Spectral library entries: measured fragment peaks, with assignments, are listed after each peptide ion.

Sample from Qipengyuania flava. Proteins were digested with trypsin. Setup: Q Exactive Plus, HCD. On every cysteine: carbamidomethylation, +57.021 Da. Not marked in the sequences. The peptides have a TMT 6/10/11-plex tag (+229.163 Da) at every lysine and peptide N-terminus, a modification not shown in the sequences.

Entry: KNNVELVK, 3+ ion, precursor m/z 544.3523
110.07	354	?
136.08	119	?
156.12	31	?
175.12	166	?
175.16	112	?
179.09	35	?
188.16	49	?
218.15	35	?
219.15	44	?
221.16	31	?
230.17	667	whole tag
248.18	123	?
280.22	100	?
329.24	49	?
337.24	41	?
351.24	52	b2^2
372.76	34	?
376.28	439	y1
385.75	34	?
394.26	166	?
407.76	38	?
408.26	427	b3^2
443.29	59	?
443.80	458	?
457.79	229	b4^2
475.34	326	y2
478.29	139	?
479.29	472	?
486.96	31	?
487.29	41	?
500.82	38	?
508.32	155	?
508.63	33	?
516.78	35	?
522.32	676	b5^2
538.35	113	precursor-18^3
538.68	348	precursor-17^3
567.33	66	?
578.86	364	b6^2
587.43	47	b1
588.43	286	y3
614.40	35	?
628.39	182	b7^2
651.32	43	?
665.66	36	?
681.43	37	?
701.45	141	?
717.47	317	y4
727.94	51	?
728.46	52	?
728.95	116	?
729.45	42	?
733.36	55	?
736.46	32	?
736.96	487	?
737.46	867	?
737.96	999	?
739.46	68	?
815.51	41	b3
816.54	44	y5
880.82	38	?
1043.60	53	?
1044.63	62	y7
1316.77	51	?
ID confidence: 0.99

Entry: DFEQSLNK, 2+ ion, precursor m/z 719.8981
110.07	42	?
120.08	36	imm. F
142.30	31	?
175.12	32	?
175.16	39	?
185.09	37	?
188.16	58	?
213.09	34	?
230.17	999	whole tag
248.18	56	?
273.21	51	?
292.69	57	?
345.20	429	b1
376.27	352	y1
402.74	55	?
447.31	59	?
463.31	39	?
464.27	39	a2
473.29	42	y2-17
490.32	196	y2
492.26	148	b2
522.27	35	?
534.35	253	?
537.34	34	?
573.33	33	?
593.31	53	a3
603.40	62	y3
621.31	286	b3
690.43	186	y4
698.41	306	?
710.89	174	precursor-18^2
711.39	453	precursor-17^2
749.37	57	b4
749.42	51	?
801.46	38	y5-17
818.49	126	y5
836.40	192	b5
907.44	42	?
921.48	38	?
947.54	52	y6
949.47	60	b6
1063.52	62	b7
1064.52	129	?
1081.52	41	?
1094.61	110	y7
1152.48	39	?
1209.63	62	?
1238.68	47	?
1263.67	43	?
1264.64	138	?
1266.64	102	?
1280.66	232	?
1281.67	409	?
1283.67	498	?
ID confidence: 0.99